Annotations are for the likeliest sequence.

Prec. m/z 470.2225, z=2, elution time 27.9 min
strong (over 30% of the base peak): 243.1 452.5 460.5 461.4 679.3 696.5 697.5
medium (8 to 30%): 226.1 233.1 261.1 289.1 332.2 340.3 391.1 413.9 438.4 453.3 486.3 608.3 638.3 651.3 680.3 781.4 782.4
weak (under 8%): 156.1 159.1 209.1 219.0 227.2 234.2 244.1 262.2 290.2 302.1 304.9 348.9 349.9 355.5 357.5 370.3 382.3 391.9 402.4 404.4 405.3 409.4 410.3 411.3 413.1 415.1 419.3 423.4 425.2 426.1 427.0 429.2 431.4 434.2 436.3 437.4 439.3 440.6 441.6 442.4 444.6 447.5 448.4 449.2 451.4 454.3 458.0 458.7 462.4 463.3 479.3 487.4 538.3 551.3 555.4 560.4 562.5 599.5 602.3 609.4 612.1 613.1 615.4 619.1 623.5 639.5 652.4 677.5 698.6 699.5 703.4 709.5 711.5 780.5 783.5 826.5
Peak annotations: 289.1 y2; 608.3 y5; 679.3 y6; 340.3 y6++; 413.9 y7++; 261.1 b2; 332.2 b3; 479.3 b4; 651.3 b6; 243.1 b2-H2O; 233.1 a2; 609.4 y5 iso1; 652.4 b6 iso1; 680.3 y6 iso1
First choice: LFAM(ox)GDNR
Estimated probability: 0.90
Competing matches: IFAM(ox)GDNR (0.10)
I/L variants: identical fragment masses.
PTMs: oxidation on M4; Calculated monoisotopic mass: 938.4280 Da; Matched intensity: 34%; Bonds covered: 5 of 7; Order not shown by the fragments: G5-D6, N7-R8

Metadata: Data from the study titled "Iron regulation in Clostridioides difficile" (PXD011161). The sample under study is from Clostridioides difficile 050-P50-2011. Conditions of this sample: material: cells (cytoplasmic proteome); genotype: wild type; treatment: high iron; dose: 15 µM iron; time: exponential growth phase; medium: Clostridium difficile minimal medium (CDMM). Digestion: trypsin. The instrument in this experiment was LTQ Orbitrap Elite; ions were fragmented by CID. Fragment tolerance: 0.5 m/z.